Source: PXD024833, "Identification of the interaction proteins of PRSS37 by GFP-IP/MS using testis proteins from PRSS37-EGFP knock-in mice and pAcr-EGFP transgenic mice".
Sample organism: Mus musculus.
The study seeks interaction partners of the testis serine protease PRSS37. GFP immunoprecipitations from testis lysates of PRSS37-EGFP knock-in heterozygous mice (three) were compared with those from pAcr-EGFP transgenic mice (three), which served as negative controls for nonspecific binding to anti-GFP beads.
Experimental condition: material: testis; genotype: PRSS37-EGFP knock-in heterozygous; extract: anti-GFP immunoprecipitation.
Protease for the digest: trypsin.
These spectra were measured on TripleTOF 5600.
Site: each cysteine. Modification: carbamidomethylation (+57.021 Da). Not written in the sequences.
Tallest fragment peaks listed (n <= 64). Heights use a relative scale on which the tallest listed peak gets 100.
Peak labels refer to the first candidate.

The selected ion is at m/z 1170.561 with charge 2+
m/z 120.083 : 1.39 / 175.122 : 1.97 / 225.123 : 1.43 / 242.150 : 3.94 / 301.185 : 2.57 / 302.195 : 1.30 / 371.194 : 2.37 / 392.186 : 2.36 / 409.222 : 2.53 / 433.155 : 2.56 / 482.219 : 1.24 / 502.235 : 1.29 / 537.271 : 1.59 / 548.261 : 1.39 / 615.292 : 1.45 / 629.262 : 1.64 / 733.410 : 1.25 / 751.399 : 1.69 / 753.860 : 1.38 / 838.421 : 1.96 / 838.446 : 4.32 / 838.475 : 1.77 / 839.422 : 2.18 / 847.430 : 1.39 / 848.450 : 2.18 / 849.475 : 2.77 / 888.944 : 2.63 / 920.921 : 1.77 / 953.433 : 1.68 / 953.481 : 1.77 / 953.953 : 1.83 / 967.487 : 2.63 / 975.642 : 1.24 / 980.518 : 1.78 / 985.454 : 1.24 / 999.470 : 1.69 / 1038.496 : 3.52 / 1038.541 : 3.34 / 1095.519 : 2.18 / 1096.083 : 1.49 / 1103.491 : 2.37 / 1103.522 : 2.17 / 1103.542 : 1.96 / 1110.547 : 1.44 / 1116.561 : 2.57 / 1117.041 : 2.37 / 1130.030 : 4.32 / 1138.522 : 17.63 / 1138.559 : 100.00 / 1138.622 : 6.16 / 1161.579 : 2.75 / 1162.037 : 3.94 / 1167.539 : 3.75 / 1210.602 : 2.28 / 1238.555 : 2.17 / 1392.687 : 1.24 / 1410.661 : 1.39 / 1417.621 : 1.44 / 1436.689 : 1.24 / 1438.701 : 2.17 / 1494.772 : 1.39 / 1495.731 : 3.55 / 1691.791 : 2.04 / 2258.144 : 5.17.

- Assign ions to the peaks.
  {"175.122": "y1", "409.222": "y3", "537.271": "y4", "751.399": "y6", "838.446": "y7", "967.487": "y8", "1038.541": "y9", "847.430": "y14^2+", "985.454": "y16^2+", "242.150": "b2", "371.194": "b3", "392.186": "y3-NH3", "733.410": "y6-H2O", "838.421": "y14-H2O^2+", "225.123": "b2-NH3", "482.219": "b4-H2O", "629.262": "b5-H2O", "980.518": "b8-CH4SO", "1138.559": "precursor-CH4SO^2+", "1162.037": "precursor-NH3^2+", "120.083": "imm F"}

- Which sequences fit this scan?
  LQEEM[+15.9949]LQREEAESTLQSFR 0.99

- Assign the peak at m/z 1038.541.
  m/z 1038.541 is labelled y9, which refers to the last 9 residues (AESTLQSFR), charge 1+.